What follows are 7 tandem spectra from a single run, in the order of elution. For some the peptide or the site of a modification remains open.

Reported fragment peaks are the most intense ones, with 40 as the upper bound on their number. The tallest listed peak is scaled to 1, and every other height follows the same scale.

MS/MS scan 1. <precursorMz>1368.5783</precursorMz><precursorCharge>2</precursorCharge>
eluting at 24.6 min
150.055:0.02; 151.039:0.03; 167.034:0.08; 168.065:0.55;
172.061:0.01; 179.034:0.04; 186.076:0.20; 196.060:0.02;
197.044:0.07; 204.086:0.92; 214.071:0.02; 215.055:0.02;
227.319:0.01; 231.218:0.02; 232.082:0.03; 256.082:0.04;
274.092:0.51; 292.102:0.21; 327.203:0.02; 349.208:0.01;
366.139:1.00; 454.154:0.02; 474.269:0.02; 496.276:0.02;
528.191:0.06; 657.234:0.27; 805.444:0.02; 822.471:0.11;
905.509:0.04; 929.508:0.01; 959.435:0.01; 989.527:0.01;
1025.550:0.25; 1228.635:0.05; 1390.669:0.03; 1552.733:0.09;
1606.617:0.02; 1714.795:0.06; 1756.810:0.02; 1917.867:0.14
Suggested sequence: VLN(HexNAc4Hex5NeuAc1)FTTK (90%)
Elemental formula: C111H182N14O64; Mass error: +0.1 ppm; Explained intensity: 86%; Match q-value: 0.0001; Observed mass: 2735.142 Da
Peak assignments: HexNAc-2H2O = 168.065, HexNAc-H2O = 186.076, HexNAc = 204.086, NeuAc-H2O = 274.092, NeuAc = 292.102, b3 = 327.203, y3 = 349.208, HexHexNAc = 366.139, b4 = 474.269, y4 = 496.276, Hex2HexNAc = 528.191, HexHexNAcNeuAc = 657.234, Y0 = 822.471, Y1 = 1025.550, Y2 = 1228.635, Y3 = 1390.669, Y4 = 1552.733, Y5 = 1714.795

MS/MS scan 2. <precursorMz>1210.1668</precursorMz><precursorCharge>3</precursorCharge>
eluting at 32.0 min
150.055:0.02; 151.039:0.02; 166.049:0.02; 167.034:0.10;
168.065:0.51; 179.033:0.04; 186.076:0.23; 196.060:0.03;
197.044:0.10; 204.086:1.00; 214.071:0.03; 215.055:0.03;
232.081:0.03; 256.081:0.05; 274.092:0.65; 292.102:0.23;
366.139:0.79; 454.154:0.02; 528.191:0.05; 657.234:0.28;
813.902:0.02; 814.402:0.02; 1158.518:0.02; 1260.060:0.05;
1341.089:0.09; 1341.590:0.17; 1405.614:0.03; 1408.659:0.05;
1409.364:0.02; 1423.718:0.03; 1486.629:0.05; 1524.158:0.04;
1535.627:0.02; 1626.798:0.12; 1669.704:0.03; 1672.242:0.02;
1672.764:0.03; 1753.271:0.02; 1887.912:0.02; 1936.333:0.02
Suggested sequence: not identified
Observed mass: 3627.479 Da

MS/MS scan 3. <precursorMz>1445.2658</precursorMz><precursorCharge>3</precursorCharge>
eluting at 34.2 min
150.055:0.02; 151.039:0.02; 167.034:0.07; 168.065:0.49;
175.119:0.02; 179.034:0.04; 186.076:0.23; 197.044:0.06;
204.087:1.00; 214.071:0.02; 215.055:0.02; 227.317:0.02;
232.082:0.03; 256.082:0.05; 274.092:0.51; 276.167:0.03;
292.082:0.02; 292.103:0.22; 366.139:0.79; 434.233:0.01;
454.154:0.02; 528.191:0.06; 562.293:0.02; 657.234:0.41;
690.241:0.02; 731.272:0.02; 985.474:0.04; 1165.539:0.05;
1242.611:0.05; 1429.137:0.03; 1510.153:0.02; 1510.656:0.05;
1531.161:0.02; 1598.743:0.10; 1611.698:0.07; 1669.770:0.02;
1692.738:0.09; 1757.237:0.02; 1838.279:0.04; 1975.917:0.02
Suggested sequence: EN(HexNAc4Hex5NeuAc2)LTAPGSDSAVFFEQGTTR with an M+2 precursor (90%)
Elemental formula: C175H275N31O95; Explained intensity: 86%; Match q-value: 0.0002; Observed mass: 4332.776 Da (M+2 peak)
Peak assignments: HexNAc-2H2O = 168.065, y1 = 175.119, HexNAc-H2O = 186.076, HexNAc = 204.087, NeuAc-H2O = 274.092, y2 = 276.167, NeuAc = 292.103, HexHexNAc = 366.139, y4 = 434.233, Hex2HexNAc = 528.191, y5 = 562.293, HexHexNAcNeuAc = 657.234, y8 = 985.474, Y1++ = 1165.539, y11 = 1242.611, Y4++ = 1429.137, Y5++ = 1510.153, Y5++ M+1 = 1510.656, y15 = 1598.743, y16 = 1669.770

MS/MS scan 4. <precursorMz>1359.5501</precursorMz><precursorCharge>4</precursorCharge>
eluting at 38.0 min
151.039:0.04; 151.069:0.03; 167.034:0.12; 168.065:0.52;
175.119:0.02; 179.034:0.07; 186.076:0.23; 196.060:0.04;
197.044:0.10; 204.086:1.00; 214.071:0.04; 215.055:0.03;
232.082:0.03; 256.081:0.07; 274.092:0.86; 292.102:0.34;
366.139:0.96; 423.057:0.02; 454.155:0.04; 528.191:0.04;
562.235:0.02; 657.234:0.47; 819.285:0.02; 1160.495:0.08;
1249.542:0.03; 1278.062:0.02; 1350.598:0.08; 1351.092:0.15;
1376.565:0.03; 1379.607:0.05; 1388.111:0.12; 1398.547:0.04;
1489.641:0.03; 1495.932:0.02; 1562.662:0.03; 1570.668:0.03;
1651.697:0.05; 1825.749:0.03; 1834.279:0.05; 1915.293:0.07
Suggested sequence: no peptide assigned
Observed mass: 5434.171 Da

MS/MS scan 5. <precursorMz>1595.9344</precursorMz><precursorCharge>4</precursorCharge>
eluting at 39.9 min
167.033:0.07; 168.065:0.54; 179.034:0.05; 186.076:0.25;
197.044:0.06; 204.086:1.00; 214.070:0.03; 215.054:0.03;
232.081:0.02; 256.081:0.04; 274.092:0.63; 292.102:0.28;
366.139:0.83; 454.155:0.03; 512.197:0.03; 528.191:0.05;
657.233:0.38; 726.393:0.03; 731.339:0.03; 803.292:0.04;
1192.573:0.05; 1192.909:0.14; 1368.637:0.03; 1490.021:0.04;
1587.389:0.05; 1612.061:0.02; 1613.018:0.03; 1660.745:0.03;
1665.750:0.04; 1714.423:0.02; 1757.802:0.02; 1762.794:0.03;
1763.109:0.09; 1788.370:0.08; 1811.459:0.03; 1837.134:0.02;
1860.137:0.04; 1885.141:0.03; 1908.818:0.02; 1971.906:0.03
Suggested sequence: not identified
Observed mass: 6379.708 Da

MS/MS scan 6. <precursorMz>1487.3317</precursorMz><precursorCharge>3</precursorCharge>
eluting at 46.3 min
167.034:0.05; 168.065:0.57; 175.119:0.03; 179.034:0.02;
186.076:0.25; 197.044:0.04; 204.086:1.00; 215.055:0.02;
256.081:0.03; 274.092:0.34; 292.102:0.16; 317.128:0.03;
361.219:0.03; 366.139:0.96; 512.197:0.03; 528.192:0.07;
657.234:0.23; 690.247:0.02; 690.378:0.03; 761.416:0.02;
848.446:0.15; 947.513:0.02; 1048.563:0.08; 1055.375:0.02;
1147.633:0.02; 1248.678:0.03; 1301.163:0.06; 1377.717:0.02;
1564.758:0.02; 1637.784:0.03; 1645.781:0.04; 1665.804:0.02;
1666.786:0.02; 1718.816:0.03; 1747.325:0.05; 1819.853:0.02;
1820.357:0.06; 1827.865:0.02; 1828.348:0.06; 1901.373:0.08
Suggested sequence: not identified
Observed mass: 4458.973 Da

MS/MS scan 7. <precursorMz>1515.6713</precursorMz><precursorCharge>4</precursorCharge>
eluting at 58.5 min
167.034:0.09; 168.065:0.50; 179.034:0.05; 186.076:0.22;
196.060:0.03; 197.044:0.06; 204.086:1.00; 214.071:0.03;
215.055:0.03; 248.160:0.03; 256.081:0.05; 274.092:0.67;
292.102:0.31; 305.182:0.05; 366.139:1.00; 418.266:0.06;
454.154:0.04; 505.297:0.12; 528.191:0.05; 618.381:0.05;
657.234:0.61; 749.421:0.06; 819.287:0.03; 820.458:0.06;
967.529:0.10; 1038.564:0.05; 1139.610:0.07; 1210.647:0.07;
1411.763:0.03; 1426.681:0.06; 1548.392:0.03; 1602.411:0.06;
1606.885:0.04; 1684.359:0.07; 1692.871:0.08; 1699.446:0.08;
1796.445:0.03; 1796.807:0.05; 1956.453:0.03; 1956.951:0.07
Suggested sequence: QLAHQSNSTNIFFSPVSIATAFAMLSLGTK carrying about 2878 Da of N-glycan of unsettled composition (90%)
Observed mass: 6058.656 Da
Peak assignments: HexNAc-2H2O = 168.065, HexNAc-H2O = 186.076, HexNAc = 204.086, y2 = 248.160, NeuAc-H2O = 274.092, NeuAc = 292.102, y3 = 305.182, HexHexNAc = 366.139, y4 = 418.266, y5 = 505.297, Hex2HexNAc = 528.191, y6 = 618.381, HexHexNAcNeuAc = 657.234, y7 = 749.421, y8 = 820.458, y9 = 967.529, y10 = 1038.564, y11 = 1139.610, y12 = 1210.647, y16 = 1606.885, Y1++ = 1692.871, Y4++ = 1956.453, Y4++ M+1 = 1956.951

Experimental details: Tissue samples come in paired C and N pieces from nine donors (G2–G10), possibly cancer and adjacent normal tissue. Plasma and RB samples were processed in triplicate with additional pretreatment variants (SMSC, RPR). Recorded for this sample: material: plasma. Digestion protease: trypsin. Which fragmentation method? HCD.